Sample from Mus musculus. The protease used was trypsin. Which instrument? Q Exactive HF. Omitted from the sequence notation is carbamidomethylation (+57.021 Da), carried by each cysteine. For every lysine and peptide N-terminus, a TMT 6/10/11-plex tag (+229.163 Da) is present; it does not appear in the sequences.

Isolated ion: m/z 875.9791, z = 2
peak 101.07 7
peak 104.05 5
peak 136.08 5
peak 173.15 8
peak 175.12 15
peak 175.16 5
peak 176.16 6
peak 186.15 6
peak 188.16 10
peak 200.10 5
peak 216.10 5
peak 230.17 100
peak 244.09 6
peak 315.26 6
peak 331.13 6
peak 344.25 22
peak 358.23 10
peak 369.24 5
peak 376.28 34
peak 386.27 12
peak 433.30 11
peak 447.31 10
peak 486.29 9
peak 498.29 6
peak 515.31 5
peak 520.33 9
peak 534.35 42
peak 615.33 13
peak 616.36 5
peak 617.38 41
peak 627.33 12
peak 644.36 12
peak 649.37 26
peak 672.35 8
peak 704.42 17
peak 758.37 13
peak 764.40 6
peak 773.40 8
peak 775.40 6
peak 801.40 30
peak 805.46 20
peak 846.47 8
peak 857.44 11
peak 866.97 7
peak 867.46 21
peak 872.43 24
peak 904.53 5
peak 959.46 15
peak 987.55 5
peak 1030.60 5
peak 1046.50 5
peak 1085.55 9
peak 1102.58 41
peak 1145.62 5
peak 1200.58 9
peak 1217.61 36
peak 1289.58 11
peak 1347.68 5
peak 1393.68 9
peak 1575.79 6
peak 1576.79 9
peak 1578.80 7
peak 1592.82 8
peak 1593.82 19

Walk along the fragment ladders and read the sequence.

With m/z 875.9791 and charge 2+, the precursor has a neutral mass of 1749.944 Da.

From a start of water plus a proton (19.018), the y ions read from the C-terminal end:
y1 376.28: +357.26 = K(+229.16)
y2 447.31: +71.03 = A
y3 534.35: +87.04 = S
y4 649.37: +115.02 = D
y5 764.40: +115.03 = D
From the last y ion to the intact peptide (MH+): 986.55 = a gap that this step does not resolve

Reading the b ions from the N-terminus, with a proton (1.007) as the start:
b1 386.27: +385.26 = R with the terminal +229.16
b2 515.31: +129.04 = E
b3 644.36: +129.05 = E
b4 775.40: +131.04 = M
b6 987.55: +212.15 = a gap that fits L/I + V (order open)
b7 1102.58: +115.03 = D
b8 1217.61: +115.03 = D
Gap from the last b ion to MH+ - H2O: 515.33 = a gap that this step does not resolve

Putting the steps together: REEM[gap 212.15]DDSAK. This is not a full sequence.

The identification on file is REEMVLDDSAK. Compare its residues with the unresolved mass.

212.15: VL, 212.152 by calculation
Calculated mass 1749.934 Da; observed 1749.944 Da.

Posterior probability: 0.99
Peak labels:
230.17 tag ion
534.35 y3
1102.58 b7
1217.61 b8
376.28 y1
649.37 y4
867.46 precursor-NH3++
758.37 b4-NH3
627.33 b3-NH3
644.36 b3
386.27 b1
857.44 b5-NH3
447.31 y2
1085.55 b7-NH3
1200.58 b8-NH3
866.97 precursor-H2O++
764.40 y5
775.40 b4
498.29 b2-NH3
987.55 b6
104.05 imm M
1347.68 y10-H2O
616.36 a3
515.31 b2
Another precursor seems to contribute: QQEGEASSQDMTAQVTSPSGK (3+, m/z 875.44): y2 433.30, b2 486.29, y3 520.33, b3 615.33, y4 617.38, b4 672.35, y5 704.42, b5 801.40, y6 805.46, b6 872.43, y7 904.53, b7 959.46, b8 1046.50, b10 1289.58, y13 1578.80